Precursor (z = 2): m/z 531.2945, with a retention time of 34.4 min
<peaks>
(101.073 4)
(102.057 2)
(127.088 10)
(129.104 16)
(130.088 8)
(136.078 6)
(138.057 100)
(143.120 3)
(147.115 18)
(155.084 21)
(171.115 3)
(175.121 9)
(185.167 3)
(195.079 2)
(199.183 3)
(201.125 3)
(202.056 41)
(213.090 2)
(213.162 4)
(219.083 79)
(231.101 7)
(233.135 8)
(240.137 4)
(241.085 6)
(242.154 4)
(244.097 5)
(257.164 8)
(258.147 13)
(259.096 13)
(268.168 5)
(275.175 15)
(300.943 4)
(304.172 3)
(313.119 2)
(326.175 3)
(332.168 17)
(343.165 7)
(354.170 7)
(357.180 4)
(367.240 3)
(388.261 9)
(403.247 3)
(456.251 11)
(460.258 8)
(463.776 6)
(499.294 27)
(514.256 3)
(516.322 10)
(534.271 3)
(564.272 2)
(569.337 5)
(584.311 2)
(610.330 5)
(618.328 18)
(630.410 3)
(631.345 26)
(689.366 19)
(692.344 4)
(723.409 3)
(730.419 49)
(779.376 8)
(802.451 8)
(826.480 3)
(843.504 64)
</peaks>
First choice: AM[+15.9949]IVDQIQK
Confidence: near certain, 99%
PTMs: oxidation on M2; Chemical formula: C45H80N12O15S; Calculated mass: 1060.5587 Da; Intensity explained: 57%; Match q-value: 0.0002; From protein: Glycine--tRNA ligase beta subunit (glyS, A0AAW9K0B3); Measured neutral mass: 1060.574 Da; Residues whose order the peaks leave open: A1-M2
Peak identities:
ion	m/z
y1	147.115
y2	275.175
y3	388.261
y4	516.322
y5	631.345
y6	730.419
y7	843.504
b2	219.083
b3	332.168
y1-H2O	129.104
y1-NH3	130.088
y2-H2O	257.164
y2-NH3	258.147
y4-NH3	499.294
y7-NH3	826.480
b2-CH4SO	155.084
b3-CH4SO	268.168
b4-CH4SO	367.240
b6-CH4SO	610.330
b7-CH4SO	723.409
a3	304.172
internal IV-CO	185.167
internal IV	213.162
internal QI	242.154
internal DQ	244.097
internal VDQ	343.165
internal DQI	357.180
internal IVDQ	456.251
Q immonium	101.073

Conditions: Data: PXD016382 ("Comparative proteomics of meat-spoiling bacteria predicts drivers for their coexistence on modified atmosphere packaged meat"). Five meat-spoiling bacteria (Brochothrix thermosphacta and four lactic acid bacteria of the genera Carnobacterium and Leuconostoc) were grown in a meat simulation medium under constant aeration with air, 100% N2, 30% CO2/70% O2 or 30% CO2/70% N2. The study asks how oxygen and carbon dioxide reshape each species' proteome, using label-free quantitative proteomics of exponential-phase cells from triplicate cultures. Conditions of this sample: material: bacterial cells; medium: meat simulation medium; time: exponential growth phase. Enzyme used for proteolysis: trypsin. Which instrument and fragmentation? Q Exactive HF-X and HCD.